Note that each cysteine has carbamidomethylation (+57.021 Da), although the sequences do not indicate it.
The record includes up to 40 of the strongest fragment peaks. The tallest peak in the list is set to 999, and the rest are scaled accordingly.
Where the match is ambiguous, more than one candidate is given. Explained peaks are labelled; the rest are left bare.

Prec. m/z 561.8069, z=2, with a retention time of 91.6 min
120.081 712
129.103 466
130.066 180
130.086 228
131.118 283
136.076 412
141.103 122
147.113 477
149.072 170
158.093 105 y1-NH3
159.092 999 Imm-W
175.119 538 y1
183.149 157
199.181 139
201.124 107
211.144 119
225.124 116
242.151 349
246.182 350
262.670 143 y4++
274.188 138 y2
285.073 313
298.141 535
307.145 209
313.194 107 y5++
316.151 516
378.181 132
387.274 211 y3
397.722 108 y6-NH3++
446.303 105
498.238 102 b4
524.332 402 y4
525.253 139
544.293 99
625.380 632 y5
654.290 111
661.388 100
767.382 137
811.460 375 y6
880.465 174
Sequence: (pyro)-QSIWTHLVR (95%)
Mods: cyclisation to pyroglutamate on the N-terminus
Elemental formula: C52H79N15O13
Monoisotopic mass: 1121.5982 Da
Error: +1.0 ppm
Matched intensity: 36%
Backbone bonds with an ion: 6 of 8
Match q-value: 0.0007
Observed mass: 1121.599 Da
Order not fixed by the main ion series: Q1-I3

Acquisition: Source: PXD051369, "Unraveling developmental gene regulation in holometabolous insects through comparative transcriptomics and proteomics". Derived from Bombyx mori. Sample conditions: material: whole animal; time: pupa, day 3 post-pupation; stage: pupa. Protease for the digest: trypsin. Instrument: Orbitrap Exploris 480 (fragmentation by HCD).